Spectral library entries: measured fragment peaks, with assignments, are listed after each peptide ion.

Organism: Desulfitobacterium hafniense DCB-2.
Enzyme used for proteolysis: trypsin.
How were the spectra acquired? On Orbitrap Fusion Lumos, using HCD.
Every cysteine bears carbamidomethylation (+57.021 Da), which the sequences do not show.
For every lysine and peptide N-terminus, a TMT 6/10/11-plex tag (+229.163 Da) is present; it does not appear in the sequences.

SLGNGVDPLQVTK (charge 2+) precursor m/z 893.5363
173.151(3)
175.158(2)
176.161(3)
178.253(10)
183.150(4) [int. PL-CO]
186.154(3)
188.161(4)
211.146(4) [int. PL]
230.172(52) [intact tag]
230.179(2)
289.210(8) [a1+]
317.205(26) [b1+]
339.205(14) [int. PLQ]
376.279(21) [y1+]
402.295(10) [a2+]
430.290(14) [b2+]
438.275(3) [int. PLQV]
454.233(4) [int. DPLQ]
459.317(2) [a3+]
477.328(31) [y2+]
485.267(2)
487.312(11) [b3+]
504.339(2)
573.360(7) [a4+]
576.396(19) [y3+]
601.356(16) [b4+]
630.382(4) [a5+]
658.378(25) [b5+]
685.429(2)
686.448(2) [y4-H2O+]
687.430(5) [y4-NH3+]
704.456(17) [y4+]
712.425(3)
729.451(14) [a6+]
756.465(4)
757.447(17) [b6+]
759.478(2)
800.489(4)
817.540(5) [y5+]
854.463(5) [b7-H2O+]
855.448(12) [b7-NH3+]
870.568(2)
872.474(100) [b7+]
884.531(3) [parent-H2O++]
885.020(7) [parent-NH3++]
896.587(3) [y6-H2O+]
897.568(4) [y6-NH3+]
914.594(75) [y6+]
969.528(3) [b8+]
1012.596(2) [y7-NH3+]
1029.621(12) [y7+]
1054.618(5) [a9+]
1082.613(9) [b9+]
1099.636(3)
1128.693(2) [y8+]
1182.675(3) [a10+]
1185.714(5) [y9+]
1210.672(12) [b10+]
1309.741(4) [b11+]
1356.778(7) [y11+]
1469.855(2) [y12+]
1627.936(5)
1630.939(3)
1631.944(3)
P(correct): 99%